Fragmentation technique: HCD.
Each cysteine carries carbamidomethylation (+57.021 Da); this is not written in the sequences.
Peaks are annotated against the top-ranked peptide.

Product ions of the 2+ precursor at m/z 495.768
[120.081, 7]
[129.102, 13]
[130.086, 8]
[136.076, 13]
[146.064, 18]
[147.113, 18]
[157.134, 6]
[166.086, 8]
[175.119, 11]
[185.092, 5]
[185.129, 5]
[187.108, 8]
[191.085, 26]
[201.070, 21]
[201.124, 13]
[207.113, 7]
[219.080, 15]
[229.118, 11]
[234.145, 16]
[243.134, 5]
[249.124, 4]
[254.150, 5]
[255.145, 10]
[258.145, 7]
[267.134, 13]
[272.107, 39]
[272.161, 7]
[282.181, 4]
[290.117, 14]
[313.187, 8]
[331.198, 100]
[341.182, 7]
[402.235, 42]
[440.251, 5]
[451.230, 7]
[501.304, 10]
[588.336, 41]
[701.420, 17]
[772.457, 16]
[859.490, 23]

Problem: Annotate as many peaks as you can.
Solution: 147.113: y(1), 234.145: y(2), 331.198: y(3), 402.235: y(4), 501.304: y(5), 588.336: y(6), 701.420: y(7), 772.457: y(8), 859.490: y(9), 219.080: b(2), 290.117: b(3), 129.102: y(1)-H2O, 130.086: y(1)-NH3, 313.187: y(3)-H2O, 201.070: b(2)-H2O, 272.107: b(3)-H2O, 191.085: a(2), 157.134: internal AL-CO, 185.092: internal PS, 185.129: internal AL, 187.108: internal SV, 201.124: internal LS, 254.150: internal SAL-H2O, 258.145: internal SVA, 272.161: internal SAL

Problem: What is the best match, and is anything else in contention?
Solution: MSALSVAPSK, probability 0.99

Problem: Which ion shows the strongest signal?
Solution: Ion y(3) is the peak at m/z 331.198: the last 3 residues (PSK), charge 1+.

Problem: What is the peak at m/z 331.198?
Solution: Assignment for m/z 331.198: y(3), i.e. the last 3 residues (PSK), charge 1+.

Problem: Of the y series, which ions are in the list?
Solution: y1, y2, y3, y4, y5, y6, y7, y8 and y9.

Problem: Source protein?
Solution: MICOS complex subunit MIC13 (MICOS13, Q5XKP0), residues 92 to 101.